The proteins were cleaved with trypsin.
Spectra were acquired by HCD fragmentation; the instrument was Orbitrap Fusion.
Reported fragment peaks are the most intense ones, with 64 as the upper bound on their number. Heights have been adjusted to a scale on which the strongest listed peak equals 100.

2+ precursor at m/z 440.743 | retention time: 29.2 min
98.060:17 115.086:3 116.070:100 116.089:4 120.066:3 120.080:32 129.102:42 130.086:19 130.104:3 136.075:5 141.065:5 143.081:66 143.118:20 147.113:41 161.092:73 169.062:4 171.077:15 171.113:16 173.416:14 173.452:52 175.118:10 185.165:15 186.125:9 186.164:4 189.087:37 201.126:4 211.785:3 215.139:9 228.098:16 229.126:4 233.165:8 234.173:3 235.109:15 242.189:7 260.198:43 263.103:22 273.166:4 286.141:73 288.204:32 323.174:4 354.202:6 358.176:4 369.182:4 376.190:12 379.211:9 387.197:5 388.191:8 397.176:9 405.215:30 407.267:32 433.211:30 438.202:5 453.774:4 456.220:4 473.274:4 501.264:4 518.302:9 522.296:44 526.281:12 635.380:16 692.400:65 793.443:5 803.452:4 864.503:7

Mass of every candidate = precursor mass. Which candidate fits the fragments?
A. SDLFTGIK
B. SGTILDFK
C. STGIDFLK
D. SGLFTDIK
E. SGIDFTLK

Answer: C (STGIDFLK). Matched ions (b and y): 3 for A, 4 for B, 8 for C, 4 for D and 3 for E.

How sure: near certain
Marked peaks:
ion	m/z
y1+	147.113
y2+	260.198
y3+	407.267
y4+	522.296
y5+	635.380
y6+	692.400
y7+	793.443
b2+	189.087
y1-H2O+	129.102
y1-NH3+	130.086
y2-H2O+	242.189
b2-H2O+	171.077
b3-H2O+	228.098
a2+	161.092
int(GID)	286.141
int(IDF)	376.190
int(GIDF)	433.211
imm(F)	120.080
y1-H2O+ iso1	130.104